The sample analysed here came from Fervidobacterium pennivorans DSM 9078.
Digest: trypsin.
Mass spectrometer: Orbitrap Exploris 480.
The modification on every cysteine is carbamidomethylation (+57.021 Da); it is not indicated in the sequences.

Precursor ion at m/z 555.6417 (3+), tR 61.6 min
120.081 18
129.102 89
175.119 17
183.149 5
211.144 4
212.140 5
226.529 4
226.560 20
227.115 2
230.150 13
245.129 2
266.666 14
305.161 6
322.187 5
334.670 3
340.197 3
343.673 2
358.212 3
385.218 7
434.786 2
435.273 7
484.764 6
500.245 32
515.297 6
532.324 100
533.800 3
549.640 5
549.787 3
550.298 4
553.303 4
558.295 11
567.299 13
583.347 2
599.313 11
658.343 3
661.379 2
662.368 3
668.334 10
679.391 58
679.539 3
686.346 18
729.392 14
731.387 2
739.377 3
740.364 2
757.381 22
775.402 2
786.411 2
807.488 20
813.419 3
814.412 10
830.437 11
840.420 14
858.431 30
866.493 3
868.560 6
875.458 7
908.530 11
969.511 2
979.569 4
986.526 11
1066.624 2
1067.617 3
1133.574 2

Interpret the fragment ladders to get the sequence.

A precursor at m/z 555.6417 with charge 3+ means a neutral mass of 1663.903 Da.

From a start of water plus a proton (19.018), the y ions read from the C-terminal end:
y1 175.119: +156.101 = R
y2 322.187: +147.068 = F
y3 435.273: +113.086 = L/I
y4 532.324: +97.051 = P
y5 679.391: +147.067 = F
y6 807.488: +128.097 = K
y7 908.530: +101.042 = T
y8 979.569: +71.039 = A
From the end of the y ladder to the whole peptide (MH+): 685.34 = a gap, left open

Beginning at a proton (1.007), read the b ions from the N-terminus:
b 385.218: +384.211 = a gap, left open
b 500.245: +115.027 = D
b 599.313: +99.068 = V
b 686.346: +87.033 = S
b 757.381: +71.035 = A
b 858.431: +101.050 = T
b 986.526: +128.095 = K

The steps fix [384.211 Da]DVSATKFPLFR, where a mass stands for residues that they leave open. L stands for leucine or isoleucine, which have the same mass.

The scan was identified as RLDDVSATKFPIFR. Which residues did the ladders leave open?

- RLD: calculated 384.212, observed 384.211
Total: 1663.905 Da calculated, 1663.903 Da from the precursor.

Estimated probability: 0.99
Annotation: y1 175.119, y2 322.187, y3 435.273, y4 532.324, y4^2 266.666, y5 679.391, y5^2 340.197, y6 807.488, y7 908.530, y8 979.569, y9^2 533.800, b3 385.218, b4 500.245, b5 599.313, b6 686.346, b6^2 343.673, b7 757.381, b8 858.431, b9 986.526, b10^2 567.299, y2-NH3 305.161, y4-NH3 515.297, y5-NH3 662.368, b6-H2O 668.334, b6-H2O^2 334.670, b7-H2O 739.377, b8-H2O 840.420, b9-H2O^2 484.764, b10-H2O^2 558.295, a7 729.392, a8 830.437, prec-H2O^3 549.640, internal PI-CO 183.149, internal PI 211.144, internal TK-H2O 212.140, internal TK 230.150, internal FP 245.129, internal FPI 358.212, F immonium 120.081